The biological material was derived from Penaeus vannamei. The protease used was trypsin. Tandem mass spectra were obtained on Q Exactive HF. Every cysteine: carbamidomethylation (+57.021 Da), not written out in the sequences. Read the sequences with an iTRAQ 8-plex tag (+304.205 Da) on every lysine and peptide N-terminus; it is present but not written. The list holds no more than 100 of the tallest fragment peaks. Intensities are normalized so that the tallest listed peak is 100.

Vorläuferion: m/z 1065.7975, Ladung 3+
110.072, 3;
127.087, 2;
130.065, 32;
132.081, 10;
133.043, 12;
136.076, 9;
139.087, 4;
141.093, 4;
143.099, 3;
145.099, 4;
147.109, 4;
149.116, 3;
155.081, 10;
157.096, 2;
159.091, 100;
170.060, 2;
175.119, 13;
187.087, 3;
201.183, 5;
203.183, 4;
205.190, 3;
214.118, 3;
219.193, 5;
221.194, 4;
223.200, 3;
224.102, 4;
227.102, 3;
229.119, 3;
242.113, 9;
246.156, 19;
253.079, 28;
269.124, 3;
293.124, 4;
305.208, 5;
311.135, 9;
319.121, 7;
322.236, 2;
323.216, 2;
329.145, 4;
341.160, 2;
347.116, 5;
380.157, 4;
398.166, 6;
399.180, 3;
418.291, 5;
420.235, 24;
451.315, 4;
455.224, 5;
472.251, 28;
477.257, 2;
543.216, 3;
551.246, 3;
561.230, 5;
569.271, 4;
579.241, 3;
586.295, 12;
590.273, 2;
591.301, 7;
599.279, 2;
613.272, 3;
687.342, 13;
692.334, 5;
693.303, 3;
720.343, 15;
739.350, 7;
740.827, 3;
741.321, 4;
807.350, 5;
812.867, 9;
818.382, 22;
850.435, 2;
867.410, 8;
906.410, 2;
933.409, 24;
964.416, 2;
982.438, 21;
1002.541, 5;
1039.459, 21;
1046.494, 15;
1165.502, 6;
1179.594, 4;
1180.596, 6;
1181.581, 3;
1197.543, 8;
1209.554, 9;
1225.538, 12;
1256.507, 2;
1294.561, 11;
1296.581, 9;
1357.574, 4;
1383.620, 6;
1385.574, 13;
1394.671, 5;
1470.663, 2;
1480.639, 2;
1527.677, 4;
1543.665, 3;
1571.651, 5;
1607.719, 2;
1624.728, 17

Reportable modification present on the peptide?
No reportable modification.

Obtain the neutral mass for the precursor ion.
M = (m/z − 1.00728) × 3 = 3194.371 Da.

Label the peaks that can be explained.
{"175.12": "y1 +R", "246.16": "y2 +A", "472.25": "y4 +PE", "586.30": "y5 +N", "687.34": "y6 +T", "818.38": "y7 +M", "933.41": "y8 +D", "1046.49": "y9 +I", "1209.55": "y10 +Y", "1296.58": "y11 +S", "1383.62": "y12 +S", "1470.66": "y13 +S", "1527.68": "y14 +G", "1624.73": "y15 +P", "812.87": "y15^2", "420.24": "b1 +D", "477.26": "b2 +G", "591.30": "b3 +N", "720.34": "b4 +E", "867.41": "b5 +F", "982.44": "b6 +D", "1039.46": "b7 +G", "1225.54": "b8 +W", "1385.57": "b9 +C", "1571.65": "b10 +W", "455.22": "y4-NH3", "569.27": "y5-NH3", "1197.54": "a8", "1357.57": "a9", "1543.67": "a10", "127.09": "internal PG-CO", "155.08": "internal PG", "224.10": "internal PGS-H2O", "227.10": "internal PE", "229.12": "internal ID", "242.11": "internal PGS", "319.12": "internal WC-CO", "329.15": "internal PGSS", "341.16": "internal WPG", "347.12": "internal WC", "579.24": "internal PGSSSY", "133.04": "C(cam) immonium", "136.08": "Y immonium", "159.09": "W immonium"}

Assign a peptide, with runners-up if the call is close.
DGNEFDGWCWPGSSSYIDMTNPEAR
Estimated probability: 0.99

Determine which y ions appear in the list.
y1, y2, y4, y5, y6, y7, y8, y9, y10, y11, y12, y13, y14 and y15.